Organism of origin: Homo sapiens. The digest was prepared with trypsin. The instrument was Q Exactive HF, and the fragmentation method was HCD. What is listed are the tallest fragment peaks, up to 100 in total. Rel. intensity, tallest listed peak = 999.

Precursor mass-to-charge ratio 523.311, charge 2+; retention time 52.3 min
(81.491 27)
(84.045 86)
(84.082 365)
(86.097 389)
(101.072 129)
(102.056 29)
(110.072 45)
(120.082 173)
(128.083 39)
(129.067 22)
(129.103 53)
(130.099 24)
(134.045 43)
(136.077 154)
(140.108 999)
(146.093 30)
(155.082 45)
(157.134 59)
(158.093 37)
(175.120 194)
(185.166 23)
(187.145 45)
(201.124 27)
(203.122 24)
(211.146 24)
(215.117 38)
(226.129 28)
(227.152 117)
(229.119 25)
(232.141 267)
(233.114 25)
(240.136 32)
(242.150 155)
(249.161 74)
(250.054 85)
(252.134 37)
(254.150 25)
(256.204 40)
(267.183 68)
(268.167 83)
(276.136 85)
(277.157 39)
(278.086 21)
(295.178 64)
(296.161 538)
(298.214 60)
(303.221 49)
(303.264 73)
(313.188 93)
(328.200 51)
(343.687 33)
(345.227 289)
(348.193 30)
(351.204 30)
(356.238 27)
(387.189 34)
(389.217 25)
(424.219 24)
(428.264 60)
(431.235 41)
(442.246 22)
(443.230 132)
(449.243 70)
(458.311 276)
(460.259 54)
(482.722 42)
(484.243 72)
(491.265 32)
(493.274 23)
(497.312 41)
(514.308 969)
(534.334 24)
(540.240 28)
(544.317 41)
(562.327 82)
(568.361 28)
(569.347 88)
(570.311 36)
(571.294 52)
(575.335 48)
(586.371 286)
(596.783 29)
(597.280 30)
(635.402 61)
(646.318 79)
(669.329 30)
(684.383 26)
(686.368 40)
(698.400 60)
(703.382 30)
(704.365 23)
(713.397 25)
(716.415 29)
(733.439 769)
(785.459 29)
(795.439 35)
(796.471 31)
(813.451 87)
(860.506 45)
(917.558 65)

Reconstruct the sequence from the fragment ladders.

With m/z 523.311 and charge 2+, the precursor has a neutral mass of 1044.607 Da.

The y-ion series, read from the C-terminus, with a start of 19.018 (water plus a proton):
y1 175.120: +156.102 = R
y2 232.141: +57.021 = G
y3 345.227: +113.086 = L/I
y4 458.311: +113.084 = L/I
y5 586.371: +128.060 = Q
y6 733.439: +147.068 = F
y 917.558: +184.119 = a gap (could be A + L/I, in either order)
Whole peptide (MH+) minus the last y ion: 128.06 = Q

For the b series, read from the N-terminus and start from a proton (1.007):
b 313.188: +312.181 = an open gap
b 460.259: +147.071 = F

Putting the steps together: Q<gap 184.119>FQLLGR. This is not a full sequence. L is written for L/I.

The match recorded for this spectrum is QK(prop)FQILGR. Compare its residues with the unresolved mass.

- K(prop): calculated 184.121, observed 184.119
Total: 1044.608 Da calculated, 1044.607 Da from the precursor.

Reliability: probable, 90%
Identified fragments:
514.308,precursor-H2O 2+
733.439,y(6)
296.161,b(2)-NH3
86.097,L/I immonium
345.227,y(3)
586.371,y(5)
458.311,y(4)
232.141,y(2)
175.120,y(1)
120.082,F immonium
242.150,internal QI
443.230,b(3)-NH3
101.072,a(1)
313.188,b(2)
569.347,y(5)-NH3
84.045,Q-NH3 immonium
276.136,internal FQ
917.558,y(7)
295.178,b(2)-H2O
460.259,b(3)
571.294,b(4)-NH3
328.200,y(3)-NH3
215.117,y(2)-NH3
158.093,y(1)-NH3
570.311,b(4)-H2O
796.471,b(6)-H2O
351.204,b(5) 2+
716.415,y(6)-NH3
389.217,internal FQI
442.246,b(3)-H2O